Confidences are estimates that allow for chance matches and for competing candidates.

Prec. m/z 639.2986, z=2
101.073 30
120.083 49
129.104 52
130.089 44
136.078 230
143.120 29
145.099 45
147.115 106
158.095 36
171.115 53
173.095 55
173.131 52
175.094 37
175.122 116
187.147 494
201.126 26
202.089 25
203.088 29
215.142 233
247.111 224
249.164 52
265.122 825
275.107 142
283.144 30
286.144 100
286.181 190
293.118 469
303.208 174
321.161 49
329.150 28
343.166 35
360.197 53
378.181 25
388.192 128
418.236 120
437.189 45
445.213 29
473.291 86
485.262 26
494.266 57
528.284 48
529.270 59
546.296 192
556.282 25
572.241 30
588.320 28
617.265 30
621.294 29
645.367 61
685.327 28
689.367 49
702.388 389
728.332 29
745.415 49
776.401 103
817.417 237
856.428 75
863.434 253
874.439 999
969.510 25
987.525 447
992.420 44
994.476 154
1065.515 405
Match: TALDENGEWSR (strong, 85%)
Modifications: none
Molecular formula: C53H80N16O21
Calculated monoisotopic mass: 1276.5684 Da
Precursor error: +11.1 ppm
Share of listed intensity explained: 6%
From protein: Glycine--tRNA ligase beta subunit (glyS, A0A1D2LCX4)
Location: 78-88
Identified fragments: {"145.099": "a2", "158.095": "y1-NH3", "173.095": "b2", "175.122": "y1", "286.181": "b3", "617.265": "y5-NH3", "992.420": "y8"}

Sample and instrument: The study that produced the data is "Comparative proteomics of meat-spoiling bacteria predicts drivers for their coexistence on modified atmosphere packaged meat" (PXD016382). Recorded for this sample: material: bacterial cells; medium: meat simulation medium; time: exponential growth phase. Digest: trypsin. Acquisition: HCD on Q Exactive HF-X.